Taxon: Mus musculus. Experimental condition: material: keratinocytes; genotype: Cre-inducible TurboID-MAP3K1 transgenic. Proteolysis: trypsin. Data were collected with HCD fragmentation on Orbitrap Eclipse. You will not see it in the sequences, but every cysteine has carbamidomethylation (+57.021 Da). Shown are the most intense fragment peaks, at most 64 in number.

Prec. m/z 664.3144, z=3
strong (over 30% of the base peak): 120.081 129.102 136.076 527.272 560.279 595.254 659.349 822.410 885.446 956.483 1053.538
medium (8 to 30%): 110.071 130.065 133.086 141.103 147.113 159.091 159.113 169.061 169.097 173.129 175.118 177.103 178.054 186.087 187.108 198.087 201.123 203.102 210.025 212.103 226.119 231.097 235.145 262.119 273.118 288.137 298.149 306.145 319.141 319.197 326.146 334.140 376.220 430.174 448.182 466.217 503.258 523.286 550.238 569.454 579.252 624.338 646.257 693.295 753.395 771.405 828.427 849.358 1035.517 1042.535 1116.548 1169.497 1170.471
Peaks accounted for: 147.113: y1 +K | 319.197: y3 +TA | 376.220: y4 +G | 523.286: y5 +F | 624.338: y6 +T | 771.405: y7 +F | 828.427: y8 +G | 885.446: y9 +G | 956.483: y10 +A | 1053.538: y11 +P | 527.272: y11^2 | 334.140: b3 +(+42.01)-SGF | 448.182: b4 +N | 595.254: b5 +F | 129.102: y1-H2O | 201.123: y2-NH3 | 753.395: y7-H2O | 169.061: b2-H2O | 430.174: b4-H2O | 849.358: b9-H2O | 306.145: a3 | 141.103: int AP-CO | 169.097: int AP | 186.087: int AGG | 226.119: int GAP | 262.119: int FN | 273.118: int GGTG | 319.141: int GFN | 120.081: Imm-F
Call: (+42.01)-SGFNFGGTGAPAGGFTFGTAK
Confidence: 99%
Modified residues: acetylation on the N-terminus
Calculated mass: 1989.9221 Da
Error: -0.4 ppm
Intensity explained: 59%
Bonds covered: 13 of 20
Precursor neutral mass: 1989.921 Da